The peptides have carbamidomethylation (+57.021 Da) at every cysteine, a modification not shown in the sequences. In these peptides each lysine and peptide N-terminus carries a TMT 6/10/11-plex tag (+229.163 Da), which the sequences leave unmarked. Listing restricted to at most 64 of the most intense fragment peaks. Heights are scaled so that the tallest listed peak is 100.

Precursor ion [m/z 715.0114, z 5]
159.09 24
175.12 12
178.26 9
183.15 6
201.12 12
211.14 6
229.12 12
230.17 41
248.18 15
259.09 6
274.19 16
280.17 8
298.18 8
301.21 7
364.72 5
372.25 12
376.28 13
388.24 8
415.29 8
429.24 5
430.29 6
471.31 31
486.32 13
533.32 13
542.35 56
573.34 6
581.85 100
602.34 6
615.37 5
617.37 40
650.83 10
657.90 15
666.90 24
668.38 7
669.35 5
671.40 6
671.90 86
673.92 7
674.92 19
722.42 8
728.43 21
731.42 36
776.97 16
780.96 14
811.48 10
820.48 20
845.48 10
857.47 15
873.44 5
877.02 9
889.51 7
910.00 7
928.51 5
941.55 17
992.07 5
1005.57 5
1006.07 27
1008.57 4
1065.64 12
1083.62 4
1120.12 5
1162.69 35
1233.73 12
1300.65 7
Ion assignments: [(159.09, "imm W"), (175.12, "y1"), (183.15, "int. PL-CO"), (201.12, "int. LS"), (211.14, "int. PL"), (229.12, "int. EV"), (230.17, "intact tag"), (259.09, "int. EE"), (274.19, "y2"), (280.17, "int. PLS-H2O"), (298.18, "int. PLS"), (301.21, "b1"), (372.25, "b2"), (388.24, "y8^3"), (415.29, "int. GK"), (471.31, "b3"), (486.32, "int. AGK"), (533.32, "y7^2"), (542.35, "b4"), (573.34, "y8-NH3^2"), (581.85, "y8^2"), (615.37, "int. EAGK"), (617.37, "y9^2"), (657.90, "y10-H2O^2"), (666.90, "y10^2"), (669.35, "int. PLSIEE"), (671.90, "b9^2"), (722.42, "y11-H2O^2"), (728.43, "b5"), (731.42, "y11^2"), (776.97, "b11^2"), (780.96, "y12^2"), (811.48, "b12-H2O^2"), (820.48, "b12^2"), (845.48, "y13^2"), (857.47, "b6"), (877.02, "b13^2"), (889.51, "int. PPKAHE"), (910.00, "y14^2"), (928.51, "b7"), (941.55, "b14^2"), (1006.07, "b15^2"), (1065.64, "y7"), (1120.12, "b17^2"), (1162.69, "y8"), (1233.73, "y9")]
Candidates, best first:
  AAVAWEAGKPLSIEEVEVAPPKAHEVR | secure, 99%
PTMs: only the fixed ones; Molecular formula: C154[13C]12H267N38[15N]3O45; Theoretical neutral mass: 3570.0178 Da; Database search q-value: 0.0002; Neutral mass: 3570.021 Da

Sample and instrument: This one is from Cricetulus griseus. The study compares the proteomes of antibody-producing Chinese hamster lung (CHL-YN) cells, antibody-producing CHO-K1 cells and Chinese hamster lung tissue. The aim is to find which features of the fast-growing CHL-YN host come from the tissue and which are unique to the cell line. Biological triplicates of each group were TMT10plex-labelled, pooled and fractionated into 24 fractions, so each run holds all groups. Experimental condition: tmt channels: CHO-K1-IgG cells, CHL-YN-IgG cells, lung tissue (triplicates); fraction: 12. Protease used: trypsin. For these measurements the instrument was Orbitrap Fusion Lumos and fragmentation was done by HCD.